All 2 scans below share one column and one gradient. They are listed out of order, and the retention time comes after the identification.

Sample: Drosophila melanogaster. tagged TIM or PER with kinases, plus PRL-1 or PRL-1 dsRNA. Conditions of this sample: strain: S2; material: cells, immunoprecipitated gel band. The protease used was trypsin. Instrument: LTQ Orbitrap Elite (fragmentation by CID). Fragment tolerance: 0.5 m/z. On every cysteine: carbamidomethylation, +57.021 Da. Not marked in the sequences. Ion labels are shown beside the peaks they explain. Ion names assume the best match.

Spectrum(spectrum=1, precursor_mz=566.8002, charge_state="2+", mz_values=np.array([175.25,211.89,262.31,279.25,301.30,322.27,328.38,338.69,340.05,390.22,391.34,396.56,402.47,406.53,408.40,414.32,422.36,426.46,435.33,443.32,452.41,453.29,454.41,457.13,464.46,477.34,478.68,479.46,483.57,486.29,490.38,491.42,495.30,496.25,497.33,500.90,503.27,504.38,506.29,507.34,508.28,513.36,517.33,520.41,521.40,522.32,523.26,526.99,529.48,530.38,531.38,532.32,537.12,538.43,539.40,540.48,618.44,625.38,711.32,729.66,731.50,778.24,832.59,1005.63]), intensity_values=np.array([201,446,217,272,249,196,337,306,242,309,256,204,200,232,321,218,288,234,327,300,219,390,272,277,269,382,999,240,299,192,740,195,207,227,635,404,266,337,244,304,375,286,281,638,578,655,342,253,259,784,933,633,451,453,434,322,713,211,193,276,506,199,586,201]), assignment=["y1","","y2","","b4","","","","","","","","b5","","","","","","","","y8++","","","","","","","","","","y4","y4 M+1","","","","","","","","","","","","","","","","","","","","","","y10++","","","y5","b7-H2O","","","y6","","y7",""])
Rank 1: GTAATLQEVSR
Probability correct: 99%
RT: 35.2 min

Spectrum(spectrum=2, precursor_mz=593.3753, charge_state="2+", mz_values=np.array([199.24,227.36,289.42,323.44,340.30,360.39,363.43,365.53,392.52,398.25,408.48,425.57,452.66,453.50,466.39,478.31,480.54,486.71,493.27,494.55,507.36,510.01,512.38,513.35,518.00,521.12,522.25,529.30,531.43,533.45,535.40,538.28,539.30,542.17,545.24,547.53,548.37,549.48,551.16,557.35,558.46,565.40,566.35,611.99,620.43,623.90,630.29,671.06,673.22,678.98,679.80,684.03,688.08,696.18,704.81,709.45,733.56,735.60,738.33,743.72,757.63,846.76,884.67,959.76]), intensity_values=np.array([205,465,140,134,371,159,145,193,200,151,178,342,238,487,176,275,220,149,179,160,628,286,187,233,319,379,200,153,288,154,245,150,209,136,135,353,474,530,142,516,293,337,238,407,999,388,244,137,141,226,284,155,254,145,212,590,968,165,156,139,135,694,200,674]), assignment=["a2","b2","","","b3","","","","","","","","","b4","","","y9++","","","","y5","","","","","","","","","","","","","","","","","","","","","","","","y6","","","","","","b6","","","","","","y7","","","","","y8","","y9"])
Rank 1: ILLLILDSSAK
Probability correct: 99%
RT: 78.0 min